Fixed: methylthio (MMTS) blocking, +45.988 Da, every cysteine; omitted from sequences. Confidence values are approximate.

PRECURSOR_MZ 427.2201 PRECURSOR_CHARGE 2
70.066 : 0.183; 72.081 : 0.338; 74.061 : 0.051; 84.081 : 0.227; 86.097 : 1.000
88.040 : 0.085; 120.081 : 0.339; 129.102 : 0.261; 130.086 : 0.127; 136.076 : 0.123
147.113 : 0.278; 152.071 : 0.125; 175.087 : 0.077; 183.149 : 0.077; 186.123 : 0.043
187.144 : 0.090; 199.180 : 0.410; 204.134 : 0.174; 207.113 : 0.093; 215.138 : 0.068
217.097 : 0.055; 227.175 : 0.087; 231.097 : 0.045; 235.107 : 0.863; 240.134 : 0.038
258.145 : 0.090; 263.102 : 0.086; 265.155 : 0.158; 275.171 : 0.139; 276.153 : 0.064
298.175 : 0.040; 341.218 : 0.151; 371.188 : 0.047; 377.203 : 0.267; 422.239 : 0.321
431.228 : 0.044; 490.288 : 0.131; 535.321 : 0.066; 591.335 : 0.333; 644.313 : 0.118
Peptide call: DFTITEK, probability 99%
Molecular formula: C38H60N8O14 | Monoisotopic mass: 852.4229 Da | Error: +3.2 ppm | Precursor neutral mass: 852.426 Da | Stretches of unproven order: D1-F2
Ions assigned: 74.061 -> immonium T, 84.081 -> immonium K-NH3, 86.097 -> immonium L/I, 88.040 -> a1, 120.081 -> immonium F, 129.102 -> y1-H2O, 130.086 -> y1-NH3, 147.113 -> y1, 187.144 -> int. TI-CO, 215.138 -> int. TI, 231.097 -> int. TE, 235.107 -> a2, 258.145 -> y2-H2O, 263.102 -> b2, 276.153 -> y2, 377.203 -> y3, 490.288 -> y4, 591.335 -> y5

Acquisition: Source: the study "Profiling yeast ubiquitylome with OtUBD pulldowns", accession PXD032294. The analysed material came from Saccharomyces cerevisiae. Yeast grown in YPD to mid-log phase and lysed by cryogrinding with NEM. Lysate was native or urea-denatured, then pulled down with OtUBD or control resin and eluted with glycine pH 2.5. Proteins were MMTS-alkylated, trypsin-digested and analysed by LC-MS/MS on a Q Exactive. Experimental condition: material: whole cell lysate, affinity pulldown eluate; medium: YPD; time: mid-exponential phase. Proteins were subjected to digestion with trypsin. Analysis was carried out on Q Exactive.